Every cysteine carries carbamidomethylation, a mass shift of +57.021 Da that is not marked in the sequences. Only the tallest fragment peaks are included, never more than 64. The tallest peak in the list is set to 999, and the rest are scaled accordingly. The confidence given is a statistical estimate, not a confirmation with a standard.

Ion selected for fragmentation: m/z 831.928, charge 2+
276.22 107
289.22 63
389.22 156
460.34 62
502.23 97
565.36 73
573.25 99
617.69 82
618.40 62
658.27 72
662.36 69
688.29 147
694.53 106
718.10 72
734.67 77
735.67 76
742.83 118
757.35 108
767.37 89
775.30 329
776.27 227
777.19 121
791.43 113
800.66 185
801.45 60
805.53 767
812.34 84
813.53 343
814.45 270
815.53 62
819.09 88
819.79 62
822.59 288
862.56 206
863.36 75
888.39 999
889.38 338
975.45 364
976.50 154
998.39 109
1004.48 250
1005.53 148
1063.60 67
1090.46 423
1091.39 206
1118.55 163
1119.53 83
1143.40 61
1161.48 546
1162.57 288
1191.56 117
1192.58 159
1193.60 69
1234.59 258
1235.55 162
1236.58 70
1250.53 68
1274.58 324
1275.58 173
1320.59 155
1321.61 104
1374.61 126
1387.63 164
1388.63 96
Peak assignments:
mz,ion
289.22,y3 +GGR
565.36,y5 +YI
791.43,y7 +PE
888.39,y8 +P
975.45,y9 +S
1090.46,y10 +D
1161.48,y11 +A
1274.58,y12 +I
1387.63,y13 +I
694.53,y13++
276.22,b2 +FQ
389.22,b3 +I
502.23,b4 +I
573.25,b5 +A
688.29,b6 +D
775.30,b7 +S
1374.61,b12
1143.40,y11-H2O
757.35,b7-H2O
889.38,y8 isotope
976.50,y9 isotope
1091.39,y10 isotope
1162.57,y11 isotope
1275.58,y12 isotope
1388.63,y13 isotope
Sequences that fit:
1. FQIIADSPPEYIGGR, probability 99%
Modified residues: none
Chemical formula: C76H115N19O23
Calculated monoisotopic mass: 1661.8413 Da
Matched intensity: 50%
Cleavages seen: 9 of 14
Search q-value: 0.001
Protein match: Histidine decarboxylase (KP509_17G003300, A0A8T2SSD4)
Residues: 405-419
Protein's organism: Ceratopteris richardii

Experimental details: The sample was sourced from Ceratopteris richardii. Sample conditions: run type: fraction series; material: frond extract; extract: native extract, size exclusion chromatography. Peptides were generated by digestion with trypsin. Spectra from Orbitrap Fusion. The fragment scans are low resolution (about ±0.5 m/z).